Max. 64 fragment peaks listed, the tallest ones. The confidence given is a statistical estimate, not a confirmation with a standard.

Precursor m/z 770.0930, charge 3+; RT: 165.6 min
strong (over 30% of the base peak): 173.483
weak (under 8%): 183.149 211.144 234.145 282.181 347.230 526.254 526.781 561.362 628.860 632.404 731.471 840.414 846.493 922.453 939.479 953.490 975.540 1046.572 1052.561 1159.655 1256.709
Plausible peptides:
#1 VPTANLEDVLPLAEDVATILSK [0.99]
Theoretical neutral mass: 2307.2573 Da
Error: -0.1 ppm
Bonds covered: 12 of 21
Source protein: Vitamin D-binding protein (GC, A0A8D0T3D6)
Protein's organism: Sus scrofa
Neutral mass: 2307.257 Da
Order not fixed by the main ion series: V1-D8, T18-I19, S21-K22
Peak assignments: 234.145 = y(2), 282.181 = int PLA, 347.230 = y(3), 526.254 = int PLAED, 561.362 = y(5), 628.860 = y(12)++, 632.404 = y(6), 731.471 = y(7), 840.414 = b(8), 846.493 = y(8), 922.453 = b(9)-NH3, 939.479 = b(9), 975.540 = y(9), 1046.572 = y(10), 1052.561 = b(10), 1159.655 = y(11), 1256.709 = y(12)

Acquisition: The sample comes from Sus scrofa. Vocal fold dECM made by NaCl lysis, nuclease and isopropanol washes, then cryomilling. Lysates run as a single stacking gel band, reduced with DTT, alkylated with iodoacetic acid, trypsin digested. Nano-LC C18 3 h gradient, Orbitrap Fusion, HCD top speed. Conditions of this sample: material: small intestinal submucosa; treatment: decellularized (commercial). The protease here was trypsin. The mass spectrometer was Orbitrap Fusion.